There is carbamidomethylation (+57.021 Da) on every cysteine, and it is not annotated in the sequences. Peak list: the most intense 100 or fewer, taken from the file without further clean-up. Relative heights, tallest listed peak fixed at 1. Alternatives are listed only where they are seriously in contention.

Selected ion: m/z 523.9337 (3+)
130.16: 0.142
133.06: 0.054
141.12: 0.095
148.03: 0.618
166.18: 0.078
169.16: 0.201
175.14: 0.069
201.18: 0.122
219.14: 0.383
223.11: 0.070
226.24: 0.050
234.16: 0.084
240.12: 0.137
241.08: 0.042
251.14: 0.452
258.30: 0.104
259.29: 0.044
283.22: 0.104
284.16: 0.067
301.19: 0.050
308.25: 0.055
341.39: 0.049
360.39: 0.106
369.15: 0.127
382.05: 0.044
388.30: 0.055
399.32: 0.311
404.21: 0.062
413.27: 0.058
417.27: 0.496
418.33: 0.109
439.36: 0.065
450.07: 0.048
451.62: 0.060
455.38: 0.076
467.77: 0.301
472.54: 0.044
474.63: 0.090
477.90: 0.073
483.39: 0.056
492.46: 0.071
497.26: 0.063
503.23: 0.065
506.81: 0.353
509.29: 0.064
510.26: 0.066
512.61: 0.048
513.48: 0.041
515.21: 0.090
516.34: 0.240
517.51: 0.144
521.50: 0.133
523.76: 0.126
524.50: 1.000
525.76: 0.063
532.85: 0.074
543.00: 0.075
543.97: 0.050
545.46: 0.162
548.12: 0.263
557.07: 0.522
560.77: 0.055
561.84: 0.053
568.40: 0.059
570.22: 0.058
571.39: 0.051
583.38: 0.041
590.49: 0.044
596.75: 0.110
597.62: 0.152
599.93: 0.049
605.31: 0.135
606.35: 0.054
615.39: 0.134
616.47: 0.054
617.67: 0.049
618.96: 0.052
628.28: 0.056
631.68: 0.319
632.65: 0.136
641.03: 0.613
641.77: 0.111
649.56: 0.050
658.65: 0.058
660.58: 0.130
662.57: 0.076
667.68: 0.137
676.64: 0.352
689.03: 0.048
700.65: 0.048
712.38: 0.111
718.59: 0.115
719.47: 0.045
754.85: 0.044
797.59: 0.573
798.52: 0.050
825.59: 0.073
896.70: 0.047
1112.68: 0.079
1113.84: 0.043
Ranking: {"TRKAEPAAESAPAAAE": "secure, 98%"}
Modified residues: none | Chemical formula: C65H108N20O25 | Mass error: -0.1 ppm | Matched intensity: 26% | Bonds covered: 9 of 15 | From protein: Large ribosomal subunit protein bL21 (rplU, A9VYM8)
Labelled peaks: y1+ (148.03); y2+ (219.14); b2+ (258.30); b8+ (825.59); b8++ (413.27); b9++ (477.90); b10++ (521.50); b11+ (1112.68); b11++ (557.07); b12++ (605.31); b13++ (641.03); b14++ (676.64); b2-H2O+ (240.12); b4-H2O+ (439.36); b5-H2O+ (568.40); b11+ iso1 (1113.84)

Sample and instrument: organism=Methylorubrum extorquens PA1. Protein cleavage by trypsin. These are HCD spectra acquired on Orbitrap Fusion. Fragment m/z values are accurate only to about 0.5.